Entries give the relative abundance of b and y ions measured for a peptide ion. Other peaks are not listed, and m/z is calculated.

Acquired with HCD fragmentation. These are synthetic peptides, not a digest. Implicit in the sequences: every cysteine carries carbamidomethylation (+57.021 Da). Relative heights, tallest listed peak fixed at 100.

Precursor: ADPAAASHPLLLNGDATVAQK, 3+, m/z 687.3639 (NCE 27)
147.113; 12 <y1>
187.071; 32 <b2>
275.171; 8 <y2>
284.124; 20 <b3>
346.208; 20 <y3>
355.161; 16 <b4>
426.198; 20 <b5>
445.277; 12 <y4>
452.230; 12 <y9(2+)>
497.235; 4 <b6>
508.772; 8 <y10(2+)>
546.325; 20 <y5>
565.314; 4 <y11(2+)>
579.319; 4 <b12(2+)>
617.362; 24 <y6>
664.852; 4 <b14(2+)>
670.383; 44 <y13(2+)>
732.389; 16 <y7>
782.428; 16 <y15(2+)>
789.410; 56 <y8>
817.947; 36 <y16(2+)>
853.465; 100 <y17(2+)>
888.984; 56 <y18(2+)>
903.453; 76 <y9>
931.463; 8 <b10>
937.510; 88 <y19(2+)>
1016.537; 28 <y10>
1044.547; 16 <b11>
1129.621; 12 <y11>
1157.631; 8 <b12>
1339.758; 16 <y13>

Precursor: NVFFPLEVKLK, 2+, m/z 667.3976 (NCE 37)
147.113; 8 <y1>
214.119; 100 <b2>
260.197; 15 <y2>
361.187; 62 <b3>
388.292; 29 <y3>
413.773; 14 <y7(2+)>
487.360; 17 <y4>
616.403; 13 <y5>
729.487; 8 <y6>
826.540; 58 <y7>
973.608; 18 <y8>
1120.677; 15 <y9>

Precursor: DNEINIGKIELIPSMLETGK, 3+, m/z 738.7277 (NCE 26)
230.077; 5 <b2>
305.182; 2 <y3>
359.120; 11 <b3>
431.721; 49 <y8(2+)>
472.204; 5 <b4>
488.263; 4 <y9(2+)>
547.309; 3 <y5>
563.791; 10 <b10(2+)>
586.247; 2 <b5>
620.333; 14 <b11(2+)>
676.875; 3 <b12(2+)>
678.349; 5 <y6>
699.331; 8 <b6>
758.426; 3 <y14(2+)>
765.381; 5 <y7>
814.968; 2 <y15(2+)>
862.434; 100 <y8>
871.990; 10 <y16(2+)>
884.447; 2 <b8>
928.532; 5 <y17(2+)>
975.518; 6 <y9>
993.053; 4 <y18(2+)>
997.531; 3 <b9>
1088.602; 4 <y10>
1126.574; 10 <b10>
1217.645; 1 <y11>
1239.658; 19 <b11>
1352.742; 6 <b12>

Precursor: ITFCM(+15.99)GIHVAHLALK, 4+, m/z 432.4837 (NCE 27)
147.113; 12 <y1>
215.139; 19 <b2>
260.197; 9 <y2>
296.852; 1 <y8(3+)>
331.234; 8 <y3>
376.245; 2 <y7(2+)>
444.318; 7 <y4>
444.774; 10 <y8(2+)>
455.909; 19 <y12(3+)>
504.932; 50 <y13(3+)>
529.827; 11 <y10(2+)>
538.615; 8 <y14(3+)>
581.377; 5 <y5>
603.345; 32 <y11(2+)>
642.305; 1 <b11(2+)>
652.414; 14 <y6>
683.360; 100 <y12(2+)>
751.482; 9 <y7>
756.894; 19 <y13(2+)>
888.541; 9 <y8>
1058.647; 3 <y10>

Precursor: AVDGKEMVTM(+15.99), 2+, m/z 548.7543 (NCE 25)
166.053; 45 <y1>
171.113; 30 <b2>
267.101; 45 <y2>
286.140; 6 <b3>
366.169; 4 <y3>
463.702; 2 <y8(2+)>
466.231; 2 <b9(2+)>
471.256; 2 <b5>
497.210; 2 <y4>
513.236; 4 <y9(2+)>
600.299; 3 <b6>
626.252; 1 <y5>
731.339; 9 <b7>
754.347; 2 <y6>
811.369; 16 <y7>
830.408; 30 <b8>
926.396; 100 <y8>
931.455; 24 <b9>
1025.464; 1 <y9>